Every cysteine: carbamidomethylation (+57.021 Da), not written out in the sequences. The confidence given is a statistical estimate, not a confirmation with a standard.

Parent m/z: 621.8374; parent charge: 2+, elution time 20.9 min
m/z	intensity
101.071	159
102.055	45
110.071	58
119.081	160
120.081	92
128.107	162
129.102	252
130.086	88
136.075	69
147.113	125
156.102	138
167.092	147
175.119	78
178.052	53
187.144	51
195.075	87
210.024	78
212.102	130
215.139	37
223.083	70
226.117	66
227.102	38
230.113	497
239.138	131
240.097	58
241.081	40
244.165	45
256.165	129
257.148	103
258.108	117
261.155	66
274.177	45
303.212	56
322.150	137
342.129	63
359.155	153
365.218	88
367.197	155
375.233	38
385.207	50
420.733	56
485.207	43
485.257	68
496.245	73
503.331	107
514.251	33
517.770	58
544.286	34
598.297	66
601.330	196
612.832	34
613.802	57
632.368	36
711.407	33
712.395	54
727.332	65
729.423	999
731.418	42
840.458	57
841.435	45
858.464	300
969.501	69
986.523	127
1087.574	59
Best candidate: [+42.0106]-LTQEPESIRK (very high)
Mods: acetylation on the N-terminus; Monoisotopic mass: 1241.6616 Da; Mass error: -1.1 ppm; Share of listed intensity explained: 69%; Bonds covered: 8 of 9; Species: Homo sapiens
Peaks accounted for:
101.071	159	imm. Q
102.055	45	imm. E
110.071	58	none
119.081	160	none
120.081	92	none
128.107	162	a1
129.102	252	y1-H2O
130.086	88	y1-NH3
136.075	69	none
147.113	125	y1
156.102	138	b1
167.092	147	none
175.119	78	none
178.052	53	none
187.144	51	none
195.075	87	none
210.024	78	none
212.102	130	int. TQ-H2O
215.139	37	none
223.083	70	none
226.117	66	none
227.102	38	int. EP
230.113	497	int. TQ
239.138	131	b2-H2O
240.097	58	int. QE-H2O
241.081	40	none
244.165	45	none
256.165	129	none
257.148	103	b2
258.108	117	int. QE
261.155	66	none
274.177	45	none
303.212	56	y2
322.150	137	none
342.129	63	none
359.155	153	int. TQE
365.218	88	y6++
367.197	155	b3-H2O
375.233	38	none
385.207	50	b3
420.733	56	y7-H2O++
485.207	43	none
485.257	68	y8-NH3++
496.245	73	b4-H2O
503.331	107	y4
514.251	33	b4
517.770	58	none
544.286	34	y9++
598.297	66	none
601.330	196	none
612.832	34	p-H2O++
613.802	57	none
632.368	36	y5
711.407	33	y6-H2O
712.395	54	y6-NH3
727.332	65	none
729.423	999	y6
731.418	42	none
840.458	57	y7-H2O
841.435	45	y7-NH3
858.464	300	y7
969.501	69	y8-NH3
986.523	127	y8
1087.574	59	y9

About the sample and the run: Source species: Homo sapiens. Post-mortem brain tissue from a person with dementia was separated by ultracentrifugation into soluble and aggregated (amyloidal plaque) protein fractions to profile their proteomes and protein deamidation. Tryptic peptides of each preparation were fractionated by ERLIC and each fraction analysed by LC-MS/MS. The sample: run type: fraction series; material: post-mortem brain tissue; clinical group: dementia; fraction: ERLIC fraction 06. Proteolytic enzyme: trypsin. Acquired with HCD fragmentation.